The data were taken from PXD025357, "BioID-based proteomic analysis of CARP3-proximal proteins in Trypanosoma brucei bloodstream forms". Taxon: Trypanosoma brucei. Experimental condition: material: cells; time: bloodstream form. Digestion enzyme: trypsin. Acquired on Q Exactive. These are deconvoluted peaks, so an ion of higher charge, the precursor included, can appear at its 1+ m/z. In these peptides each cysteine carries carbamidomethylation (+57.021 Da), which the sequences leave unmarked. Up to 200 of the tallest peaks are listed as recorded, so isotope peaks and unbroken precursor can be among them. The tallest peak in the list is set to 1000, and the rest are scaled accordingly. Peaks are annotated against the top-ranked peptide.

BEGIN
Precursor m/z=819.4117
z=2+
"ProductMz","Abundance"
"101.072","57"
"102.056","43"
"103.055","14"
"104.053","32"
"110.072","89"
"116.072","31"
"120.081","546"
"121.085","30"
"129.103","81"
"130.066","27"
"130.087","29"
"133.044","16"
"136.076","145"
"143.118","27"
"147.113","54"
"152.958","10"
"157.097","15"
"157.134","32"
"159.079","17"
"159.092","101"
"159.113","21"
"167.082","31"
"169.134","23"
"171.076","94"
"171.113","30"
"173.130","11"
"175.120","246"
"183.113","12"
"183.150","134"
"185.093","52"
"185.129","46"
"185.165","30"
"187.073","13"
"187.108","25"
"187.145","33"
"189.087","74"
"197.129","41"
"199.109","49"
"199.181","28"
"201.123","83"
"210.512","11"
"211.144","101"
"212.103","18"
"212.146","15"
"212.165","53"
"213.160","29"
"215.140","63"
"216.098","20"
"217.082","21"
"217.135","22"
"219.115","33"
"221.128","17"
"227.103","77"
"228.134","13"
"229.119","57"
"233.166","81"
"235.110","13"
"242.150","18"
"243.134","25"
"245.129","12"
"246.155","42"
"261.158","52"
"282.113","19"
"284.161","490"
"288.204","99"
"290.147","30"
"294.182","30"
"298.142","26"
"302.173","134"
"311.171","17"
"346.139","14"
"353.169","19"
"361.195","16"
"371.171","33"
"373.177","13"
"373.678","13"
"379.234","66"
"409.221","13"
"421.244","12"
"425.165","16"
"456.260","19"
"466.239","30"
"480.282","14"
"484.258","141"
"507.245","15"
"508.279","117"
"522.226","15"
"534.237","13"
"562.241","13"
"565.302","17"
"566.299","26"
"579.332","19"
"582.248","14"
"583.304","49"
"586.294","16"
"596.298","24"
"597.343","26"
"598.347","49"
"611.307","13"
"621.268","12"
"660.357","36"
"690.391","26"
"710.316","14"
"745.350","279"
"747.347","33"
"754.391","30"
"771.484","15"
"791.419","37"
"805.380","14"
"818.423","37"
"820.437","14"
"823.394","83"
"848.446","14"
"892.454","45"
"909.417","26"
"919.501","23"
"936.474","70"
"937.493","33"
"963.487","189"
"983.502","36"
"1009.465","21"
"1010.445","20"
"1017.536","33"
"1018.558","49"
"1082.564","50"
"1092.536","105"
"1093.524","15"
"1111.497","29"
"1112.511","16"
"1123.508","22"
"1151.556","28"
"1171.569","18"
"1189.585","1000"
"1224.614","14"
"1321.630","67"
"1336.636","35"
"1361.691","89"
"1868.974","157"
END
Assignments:
175.120: y1 +R
361.195: y2 +W
660.357: y4 +WL
892.454: y6 +TM
963.487: y7 +A
1092.536: y8 +E
1189.585: y9 +P
1336.636: y10 +F
189.087: b2 +ST
302.173: b3 +L
1171.569: y9-H2O
586.294: y9-H2O++
171.076: b2-H2O
284.161: b3-H2O
187.145: int. TL-CO
197.129: int. TL-H2O
199.109: int. PE-CO
215.140: int. TL
217.135: int. FP-CO
227.103: int. PE
233.166: int. LF-CO
245.129: int. FP
261.158: int. LF
298.142: int. PEA
102.056: E immonium
104.053: M immonium
120.081: F immonium
159.092: W immonium
121.085: F immonium M+1
Match: STLFPEATMWLWR
Estimated confidence: very strong, 98%
Modifications: none
Chemical formula: C78H112N18O19S
Theoretical neutral mass: 1636.8072 Da
Mass error: +1.0 ppm
Matched intensity: 48%
Bonds covered: 9 of 12
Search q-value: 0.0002
Protein: SET domain-containing protein (Tb06.4F7.970, Q585V9)
Taxon: Trypanosoma brucei
Measured neutral mass: 1636.809 Da
Order not fixed by the main ion series: S1-T2, T8-M9, W10-L11